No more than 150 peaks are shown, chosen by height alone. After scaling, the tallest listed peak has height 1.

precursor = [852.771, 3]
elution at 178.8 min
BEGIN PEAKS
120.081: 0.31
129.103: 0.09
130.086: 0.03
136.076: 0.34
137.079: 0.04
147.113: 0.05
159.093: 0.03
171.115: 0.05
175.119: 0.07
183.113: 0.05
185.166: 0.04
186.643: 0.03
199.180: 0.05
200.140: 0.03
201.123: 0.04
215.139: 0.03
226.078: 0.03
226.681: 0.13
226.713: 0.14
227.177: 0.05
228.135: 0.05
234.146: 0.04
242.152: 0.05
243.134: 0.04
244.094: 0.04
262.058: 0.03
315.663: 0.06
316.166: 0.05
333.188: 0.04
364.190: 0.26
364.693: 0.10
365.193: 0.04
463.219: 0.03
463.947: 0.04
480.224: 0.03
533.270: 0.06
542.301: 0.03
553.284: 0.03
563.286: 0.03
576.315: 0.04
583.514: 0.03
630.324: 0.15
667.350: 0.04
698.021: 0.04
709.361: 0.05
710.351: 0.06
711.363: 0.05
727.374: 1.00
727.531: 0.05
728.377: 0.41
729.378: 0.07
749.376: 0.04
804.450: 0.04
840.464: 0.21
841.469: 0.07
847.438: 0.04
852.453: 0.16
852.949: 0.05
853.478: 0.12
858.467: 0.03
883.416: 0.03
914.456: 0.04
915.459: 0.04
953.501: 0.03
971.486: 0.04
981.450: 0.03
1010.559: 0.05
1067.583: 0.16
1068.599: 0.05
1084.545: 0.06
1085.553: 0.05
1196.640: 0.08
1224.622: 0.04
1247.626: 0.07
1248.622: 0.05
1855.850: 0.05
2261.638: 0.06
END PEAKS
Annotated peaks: 175.12 y1+ +R, 333.19 y3+ +SA, 533.27 y5+ +AE, 630.32 y6+ +P, 315.66 y6++, 727.37 y7+ +P, 364.19 y7++, 840.46 y8+ +L, 1010.56 y10+ +GL, 1067.58 y11+ +G, 1196.64 y12+ +E, 914.46 b9+, 1084.55 b11+ +GL, 1247.63 b12+ +Y, 709.36 y7-H2O+, 710.35 y7-NH3+, 171.12 int LG, 199.18 int LL-CO, 215.14 int LE-CO, 227.18 int LL, 228.14 int GGL, 243.13 int LE, 244.09 int EGG, 463.22 int YLEG, 120.08 imm F, 136.08 imm Y, 137.08 imm Y 13C, 316.17 y6++ 13C, 364.69 y7++ 13C, 365.19 y7++ 13C2, 728.38 y7+ 13C, 729.38 y7+ 13C2, 841.47 y8+ 13C, 915.46 b9+ 13C, 1085.55 b11+ 13C, 1248.62 b12+ 13C
Possible sequences:
1) FGFSSGAFLGLYLEGGLLPPAESAR (prob. 0.90)
Modified residues: none
Monoisotopic mass: 2555.3060 Da
Cleavages seen: 12 of 24
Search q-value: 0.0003
Protein match: Coilin (COIL, P38432)
Observed mass: 2555.291 Da
Order not fixed by the main ion series: F1-L9, G10-L11, G16-L17, A21-E22, S23-A24

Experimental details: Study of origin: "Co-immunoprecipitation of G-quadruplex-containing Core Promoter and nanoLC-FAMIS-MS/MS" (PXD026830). organism=Homo sapiens. Conditions of this sample: strain: HEK293T; material: nuclear extract; extract: pull-down with biotinylated G4-containing core promoter DNA; treatment: TMPyP4; dose: 20 µM. The digestion used trypsin. Which instrument and fragmentation? Orbitrap Exploris 480 and HCD.